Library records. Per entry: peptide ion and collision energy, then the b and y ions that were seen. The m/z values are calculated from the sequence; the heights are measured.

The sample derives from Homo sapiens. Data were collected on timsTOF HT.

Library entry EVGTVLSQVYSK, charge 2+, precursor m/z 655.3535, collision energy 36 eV
824.451 100 [y7+]
711.367 77 [y6+]
1081.589 59 [y10+]
923.520 56 [y8+]
397.208 31 [y3+]
496.277 24 [y4+]
624.335 24 [y5+]
234.145 13 [y2+]
229.118 12 [b2+]
599.340 11 [b6+]
387.187 9 [b4+]
814.430 9 [b8+]
1163.594 9 [b11+]
913.499 7 [b9+]
1024.567 7 [y9+]
486.256 7 [b5+]
286.140 6 [b3+]
1180.657 6 [y11+]

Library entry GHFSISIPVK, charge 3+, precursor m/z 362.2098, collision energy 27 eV
429.188 100 [b4+]
195.088 86 [b2+]
543.350 80 [y5+]
342.156 77 [b3+]
456.318 77 [y4+]
343.234 74 [y3+]

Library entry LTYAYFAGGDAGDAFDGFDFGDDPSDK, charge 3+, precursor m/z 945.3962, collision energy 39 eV
733.300 100 [y7+]
731.294 80 [y13++]
759.371 71 [b6+]
995.395 70 [y9+]
612.303 63 [b5+]
571.735 59 [y10++]
1373.601 54 [b14+]
446.225 42 [y4+]
766.812 42 [y14++]
1038.409 42 [y21++]
657.760 39 [y12++]
498.201 38 [y9++]
1059.478 36 [b10+]
974.379 35 [y19++]
378.202 35 [b3+]
561.251 34 [y5+]
852.837 34 [y16++]
676.278 33 [y6+]
830.408 32 [b7+]
1002.890 31 [y20++]
449.239 30 [b4+]
600.246 30 [y11++]
1199.485 30 [y11+]
880.368 28 [y8+]
1142.464 28 [y10+]
1193.475 25 [y23++]
349.172 24 [y3+]
1461.580 22 [y13+]
1111.943 21 [y22++]
887.430 21 [b8+]
1302.564 20 [b13+]
1520.669 19 [b15+]
1692.718 17 [b17+]
1532.618 17 [y14+]
1314.512 16 [y12+]
1130.515 15 [b11+]
1187.537 14 [b12+]

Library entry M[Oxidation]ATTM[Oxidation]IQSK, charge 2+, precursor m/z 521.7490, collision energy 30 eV
895.455 100 [y8+]
362.203 72 [y3+]
320.127 71 [b3+]
723.371 56 [y6+]
475.287 54 [y4+]
809.353 46 [b7+]
219.080 43 [b2+]
824.418 41 [y7+]
622.323 38 [y5+]

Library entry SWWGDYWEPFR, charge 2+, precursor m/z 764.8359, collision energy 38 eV
274.119 100 [b2+]
419.240 39 [y3+]
1069.474 37 [y8+]
1255.553 28 [y9+]
734.362 25 [y5+]
548.283 24 [y4+]
897.425 24 [y6+]

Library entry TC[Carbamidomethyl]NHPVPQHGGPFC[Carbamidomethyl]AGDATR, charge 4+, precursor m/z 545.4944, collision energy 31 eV
519.252 100 [y5+]
750.320 59 [y7+]
513.187 58 [b4+]
347.204 57 [y3+]
462.231 57 [y4+]
709.309 52 [b6+]
536.243 51 [b9++]
564.754 49 [b10++]
593.265 49 [b11++]
897.388 41 [y8+]
1185.522 39 [b11+]
590.289 34 [y6+]
262.086 30 [b2+]
1128.500 26 [b10+]

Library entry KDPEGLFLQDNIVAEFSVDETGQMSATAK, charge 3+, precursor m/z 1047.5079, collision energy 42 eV
685.851 100 [b12++]
608.307 97 [y6+]
770.904 75 [b14++]
1059.523 68 [b19++]
800.862 67 [y15++]
1002.010 62 [b18++]
512.242 59 [y10++]
629.309 57 [b11++]
1332.629 54 [b24++]
1174.568 53 [b21++]
1237.573 51 [y12+]
735.385 50 [b13++]
952.475 50 [b17++]
1138.505 50 [y11+]
1056.991 49 [y20++]
640.330 45 [b6+]
477.267 43 [y5+]
736.366 42 [y7+]
1121.021 39 [y21++]
793.387 38 [y8+]
1411.663 33 [b26++]
894.435 31 [y9+]
1124.044 30 [b20++]
1324.605 30 [y13+]
900.483 28 [b8+]
1028.541 28 [b9+]
1671.753 28 [y16+]
1471.673 27 [y14+]
835.425 25 [b15++]